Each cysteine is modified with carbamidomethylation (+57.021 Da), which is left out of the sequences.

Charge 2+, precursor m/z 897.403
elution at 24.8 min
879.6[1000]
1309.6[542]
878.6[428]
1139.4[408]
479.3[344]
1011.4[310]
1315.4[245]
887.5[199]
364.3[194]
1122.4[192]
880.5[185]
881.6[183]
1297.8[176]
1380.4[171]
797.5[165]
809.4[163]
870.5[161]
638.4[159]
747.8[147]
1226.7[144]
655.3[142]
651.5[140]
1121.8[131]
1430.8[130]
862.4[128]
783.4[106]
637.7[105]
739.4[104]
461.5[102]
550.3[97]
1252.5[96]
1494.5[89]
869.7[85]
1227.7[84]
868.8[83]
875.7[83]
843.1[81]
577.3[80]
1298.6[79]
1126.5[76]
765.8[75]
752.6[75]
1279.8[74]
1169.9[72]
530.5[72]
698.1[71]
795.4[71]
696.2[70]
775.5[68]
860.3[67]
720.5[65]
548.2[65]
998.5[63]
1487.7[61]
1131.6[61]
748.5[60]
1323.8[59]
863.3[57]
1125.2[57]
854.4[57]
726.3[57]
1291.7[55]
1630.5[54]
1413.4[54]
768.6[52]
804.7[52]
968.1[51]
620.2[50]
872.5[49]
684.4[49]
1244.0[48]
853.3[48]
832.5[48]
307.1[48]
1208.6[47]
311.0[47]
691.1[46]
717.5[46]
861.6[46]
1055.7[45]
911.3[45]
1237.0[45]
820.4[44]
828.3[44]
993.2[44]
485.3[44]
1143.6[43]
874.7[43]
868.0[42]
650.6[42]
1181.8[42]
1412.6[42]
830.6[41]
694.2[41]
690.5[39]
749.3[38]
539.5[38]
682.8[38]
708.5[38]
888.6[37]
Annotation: y2+ = 307.1, y3+ = 364.3, y4+ = 479.3, y5+ = 550.3, y6+ = 651.5, y8+ = 809.4, y10+ = 1011.4, y11+ = 1139.4, y12+ = 1252.5, y13+ = 1309.6, y14+ = 1380.4, y15+ = 1494.5, y15++ = 747.8, y16++ = 797.5, y17++ = 868.8, b5+ = 485.3, b7+ = 655.3, b8+ = 783.4, b12+ = 1143.6, b14+ = 1315.4, b15+ = 1430.8, b16+ = 1487.7, y11-NH3+ = 1122.4, y13-H2O+ = 1291.7, b7-NH3+ = 638.4, b12-NH3+ = 1126.5, b13-H2O+ = 1226.7, b14-H2O+ = 1297.8, b15-H2O+ = 1412.6, a9+ = 870.5, b13-H2O+ M+1 = 1227.7
ID: GE[+14.0157]VNAGLQDSGTTADGCK
Probability correct: 0.90
PTMs: methylation on E2
Formula: C70H116N22O31S
Theoretical neutral mass: 1792.7898 Da
Cleavages seen: 14 of 17
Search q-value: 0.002
Protein match: Necrosis-and ethylene-inducing protein 1 (BN1723_009931, A0A0G4KUY6)
Position in protein: 66-83
Residues the ladder does not order: D9-S10, G11-T12, C17-K18

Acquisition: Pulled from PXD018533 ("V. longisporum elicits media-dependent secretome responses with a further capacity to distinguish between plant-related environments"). In terms of species, the sample is from Verticillium longisporum. Digestion protease: trypsin. Fragment spectra were generated by CID and measured on LTQ Orbitrap Velos. Fragment m/z values are accurate only to about 0.5.